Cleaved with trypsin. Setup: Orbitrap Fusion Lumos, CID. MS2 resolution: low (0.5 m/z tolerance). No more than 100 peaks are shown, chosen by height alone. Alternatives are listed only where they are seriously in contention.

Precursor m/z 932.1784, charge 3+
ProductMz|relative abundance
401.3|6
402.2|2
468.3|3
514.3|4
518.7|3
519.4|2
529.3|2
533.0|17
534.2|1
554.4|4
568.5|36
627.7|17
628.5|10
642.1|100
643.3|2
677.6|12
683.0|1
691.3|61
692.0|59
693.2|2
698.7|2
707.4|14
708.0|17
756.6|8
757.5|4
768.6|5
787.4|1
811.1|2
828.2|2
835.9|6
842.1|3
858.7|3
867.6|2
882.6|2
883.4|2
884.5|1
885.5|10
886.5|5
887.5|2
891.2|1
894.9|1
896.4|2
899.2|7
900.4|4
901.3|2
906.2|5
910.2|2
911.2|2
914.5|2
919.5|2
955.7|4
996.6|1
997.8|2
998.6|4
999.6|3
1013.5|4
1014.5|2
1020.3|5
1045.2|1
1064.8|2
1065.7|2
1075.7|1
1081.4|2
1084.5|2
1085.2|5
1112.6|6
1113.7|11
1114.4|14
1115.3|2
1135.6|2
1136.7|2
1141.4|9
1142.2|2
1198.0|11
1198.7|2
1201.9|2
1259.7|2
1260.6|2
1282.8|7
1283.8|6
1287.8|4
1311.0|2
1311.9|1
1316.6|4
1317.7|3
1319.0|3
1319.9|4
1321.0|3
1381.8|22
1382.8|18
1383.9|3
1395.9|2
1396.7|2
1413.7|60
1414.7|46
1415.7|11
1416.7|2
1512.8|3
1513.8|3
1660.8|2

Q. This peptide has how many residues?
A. 20 amino acid residues.

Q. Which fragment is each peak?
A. 401.3 [y(3) +PER], 514.3 [y(4) +L], 756.6 [y(6) +EL], 885.5 [y(7) +E], 998.6 [y(8) +I], 1112.6 [y(9) +N], 1259.7 [y(10) +F], 1316.6 [y(11) +G], 1413.7 [y(12) +P], 707.4 [y(12)(2+)], 1512.8 [y(13) +V], 468.3 [b(4)(2+)], 1064.8 [b(5) +E], 533.0 [b(5)(2+)], 1135.6 [b(6) +A], 568.5 [b(6)(2+)], 1282.8 [b(7) +F], 642.1 [b(7)(2+)], 1381.8 [b(8) +V], 691.3 [b(8)(2+)], 768.6 [b(10)(2+) +PG], 842.1 [b(11)(2+) +F], 899.2 [b(12)(2+) +N], 955.7 [b(13)(2+) +I], 1020.3 [b(14)(2+) +E], 1141.4 [b(16)(2+) +EL], 1198.0 [b(17)(2+) +L], 402.2 [y(3) 13C], 757.5 [y(6) 13C], 886.5 [y(7) 13C], 999.6 [y(8) 13C], 1065.7 [b(5) 13C], 1136.7 [b(6) 13C], 1260.6 [y(10) 13C], 1283.8 [b(7) 13C], 1317.7 [y(11) 13C], 1382.8 [b(8) 13C], 1414.7 [y(12) 13C]

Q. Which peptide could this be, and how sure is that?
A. (tmt)-YK(tmt)GQEAFVPGFNIEELLPER, 0.99

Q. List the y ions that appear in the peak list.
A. y3, y4, y6, y7, y8, y9, y10, y11, y12 and y13.

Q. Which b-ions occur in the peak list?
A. b4, b5, b6, b7, b8, b10, b11, b12, b13, b14, b16 and b17.

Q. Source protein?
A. Carbonic anhydrase 12 (CA12, O43570), residues 195 to 214.

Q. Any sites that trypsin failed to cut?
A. Missed sites: 1, after K2.